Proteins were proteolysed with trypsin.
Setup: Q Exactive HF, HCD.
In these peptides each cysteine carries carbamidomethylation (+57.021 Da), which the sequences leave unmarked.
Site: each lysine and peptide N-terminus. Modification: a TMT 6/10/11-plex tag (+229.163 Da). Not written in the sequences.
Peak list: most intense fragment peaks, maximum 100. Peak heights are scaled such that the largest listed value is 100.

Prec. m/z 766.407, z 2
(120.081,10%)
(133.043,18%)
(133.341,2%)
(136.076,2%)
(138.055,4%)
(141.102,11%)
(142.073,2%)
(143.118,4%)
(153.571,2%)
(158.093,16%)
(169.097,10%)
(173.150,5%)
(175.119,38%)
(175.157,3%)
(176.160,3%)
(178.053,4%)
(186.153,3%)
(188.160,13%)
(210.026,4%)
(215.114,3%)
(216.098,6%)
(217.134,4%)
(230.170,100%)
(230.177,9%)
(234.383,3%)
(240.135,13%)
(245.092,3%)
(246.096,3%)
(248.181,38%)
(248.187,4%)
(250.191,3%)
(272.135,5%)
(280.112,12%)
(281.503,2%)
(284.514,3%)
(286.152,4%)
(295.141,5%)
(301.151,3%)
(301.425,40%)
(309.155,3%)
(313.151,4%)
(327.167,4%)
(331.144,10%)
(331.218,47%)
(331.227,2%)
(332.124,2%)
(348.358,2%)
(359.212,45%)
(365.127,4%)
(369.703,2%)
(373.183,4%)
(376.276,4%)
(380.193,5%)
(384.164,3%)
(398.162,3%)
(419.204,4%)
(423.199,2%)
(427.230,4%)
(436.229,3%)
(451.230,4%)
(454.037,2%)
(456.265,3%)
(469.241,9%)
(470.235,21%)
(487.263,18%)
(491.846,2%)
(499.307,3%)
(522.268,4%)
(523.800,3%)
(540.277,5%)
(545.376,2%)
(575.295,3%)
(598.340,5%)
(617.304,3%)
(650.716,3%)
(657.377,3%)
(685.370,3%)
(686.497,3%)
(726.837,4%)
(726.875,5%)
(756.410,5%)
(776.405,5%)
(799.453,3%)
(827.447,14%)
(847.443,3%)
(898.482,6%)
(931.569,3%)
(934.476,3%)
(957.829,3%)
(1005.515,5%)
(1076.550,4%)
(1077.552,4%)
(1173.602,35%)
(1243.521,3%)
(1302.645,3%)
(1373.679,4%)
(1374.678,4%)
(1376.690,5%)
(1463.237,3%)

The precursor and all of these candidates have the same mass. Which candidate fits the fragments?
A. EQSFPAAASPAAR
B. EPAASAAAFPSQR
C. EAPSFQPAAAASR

Best fit: B

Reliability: near certain
Assignments:
120.081: immonium F
158.093: y1-NH3
175.119: y1
230.170: cleaved tag
240.135: internal PAA
286.152: y2-NH3
295.141: internal PSQ-H2O
301.151: internal AASA
313.151: internal PSQ
327.167: internal PAAS
331.218: a1
359.212: b1
373.183: y3-NH3
380.193: y7-NH3²⁺
456.265: b2
469.241: internal PAASAA
470.235: y4-NH3
487.263: y4
499.307: a3
598.340: b4
617.304: y5-NH3
657.377: a5
685.370: b5
756.410: b6
776.405: y7
799.453: a7
827.447: b7
847.443: y8
898.482: b8
934.476: y9
1005.515: y10
1076.550: y11
1077.552: y11 M+1
1173.602: y12